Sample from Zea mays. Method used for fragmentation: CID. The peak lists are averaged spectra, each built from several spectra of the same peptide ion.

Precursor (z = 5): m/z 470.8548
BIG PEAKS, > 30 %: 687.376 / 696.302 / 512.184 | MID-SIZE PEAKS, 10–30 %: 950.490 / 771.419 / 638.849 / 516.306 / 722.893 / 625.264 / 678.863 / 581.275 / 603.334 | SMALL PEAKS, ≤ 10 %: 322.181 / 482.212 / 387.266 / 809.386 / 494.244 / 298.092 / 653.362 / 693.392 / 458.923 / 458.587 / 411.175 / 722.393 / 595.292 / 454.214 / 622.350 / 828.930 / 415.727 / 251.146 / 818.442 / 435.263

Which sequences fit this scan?
LALHC[Carbamidomethyl]VDPAPAVRPEAHEVLR (prob. 0.99)

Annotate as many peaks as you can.
387.266 y3 +VLR, 516.306 y4 +E, 653.362 y5 +H, 950.490 y8 +PEA, 603.334 y10^2 +VR, 638.849 y11^2 +A, 687.376 y12^2 +P, 458.587 y12^3, 722.893 y13^2 +A, 771.419 y14^2 +P, 828.930 y15^2 +D, 435.263 b4, 595.292 b5 +C[Carbamidomethyl], 809.386 b7 +VD, 678.863 y12-NH3^2, 251.146 int. LH, 298.092 int. HC[Carbamidomethyl], 322.181 int. ALH, 411.175 int. LHC[Carbamidomethyl], 482.212 int. ALHC[Carbamidomethyl], 512.184 int. HC[Carbamidomethyl]VD, 458.923 y12^3 isotope

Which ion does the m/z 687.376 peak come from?
The ion at m/z 687.376 is y12^2, corresponding to the last 12 residues (PAVRPEAHEVLR), charge 2+.

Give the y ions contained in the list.
y3, y4, y5, y8, y10, y11, y12, y13, y14 and y15.